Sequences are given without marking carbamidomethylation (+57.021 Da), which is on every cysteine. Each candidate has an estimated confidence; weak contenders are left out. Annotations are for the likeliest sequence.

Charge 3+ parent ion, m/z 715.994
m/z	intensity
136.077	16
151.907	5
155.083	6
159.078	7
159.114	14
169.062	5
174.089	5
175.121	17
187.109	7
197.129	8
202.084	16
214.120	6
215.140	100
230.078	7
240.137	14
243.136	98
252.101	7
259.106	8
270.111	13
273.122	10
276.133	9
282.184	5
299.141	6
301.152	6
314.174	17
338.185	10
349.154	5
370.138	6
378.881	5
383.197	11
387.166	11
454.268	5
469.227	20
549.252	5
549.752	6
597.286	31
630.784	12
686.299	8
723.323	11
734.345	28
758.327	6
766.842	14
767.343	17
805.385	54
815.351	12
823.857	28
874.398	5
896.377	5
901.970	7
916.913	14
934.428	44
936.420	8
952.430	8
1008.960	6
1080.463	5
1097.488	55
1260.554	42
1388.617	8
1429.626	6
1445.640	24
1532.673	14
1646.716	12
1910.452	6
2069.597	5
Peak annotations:
m/z 175.121: y1 +R
m/z 338.185: y2 +Y
m/z 469.227: y3 +M
m/z 597.286: y4 +Q
m/z 734.345: y5 +H
m/z 805.385: y6 +A
m/z 934.428: y7 +E
m/z 1097.488: y8 +Y
m/z 549.252: y8++
m/z 1260.554: y9 +Y
m/z 630.784: y9++
m/z 1388.617: y10 +Q
m/z 1445.640: y11 +G
m/z 723.323: y11++
m/z 1532.673: y12 +S
m/z 766.842: y12++
m/z 1646.716: y13 +N
m/z 823.857: y13++
m/z 916.913: y15++ +SV
m/z 952.430: y16++ +A
m/z 243.136: b2 +LE
m/z 314.174: b3 +A
m/z 1080.463: y8-NH3
m/z 686.299: y10-NH3++
m/z 758.327: y12-NH3++
m/z 815.351: y13-NH3++
m/z 383.197: b4-H2O
m/z 215.140: a2
m/z 159.078: internal AS
m/z 159.114: internal SV-CO
m/z 174.089: internal NS-CO
m/z 187.109: internal SV
m/z 202.084: internal NS
m/z 214.120: internal VN
m/z 259.106: internal NSG
m/z 273.122: internal SGQ
m/z 301.152: internal SVN
m/z 349.154: internal GQY
m/z 387.166: internal NSGQ
m/z 136.077: imm(Y)
m/z 549.752: y8++ 13C
m/z 767.343: y12++ 13C
Peptide matches:
1. LEASVNSGQYYEAHQMYR, high, 99%
PTMs: none; Molecular formula: C93H136N26O31S; Theoretical neutral mass: 2144.9586 Da; Bond coverage: 15 of 17; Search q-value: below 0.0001; Protein: Golgi to ER traffic protein 4 homolog (LOC113492173, A0A7E5VAL3); Position in protein: 16-33; Order taken from the database: L1-E2, S4-V5

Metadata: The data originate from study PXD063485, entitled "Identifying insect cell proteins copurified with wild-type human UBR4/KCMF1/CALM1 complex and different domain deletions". Species of origin: Trichoplusia ni. enzyme=trypsin. Recorded with HCD fragmentation (instrument: Orbitrap Exploris 480).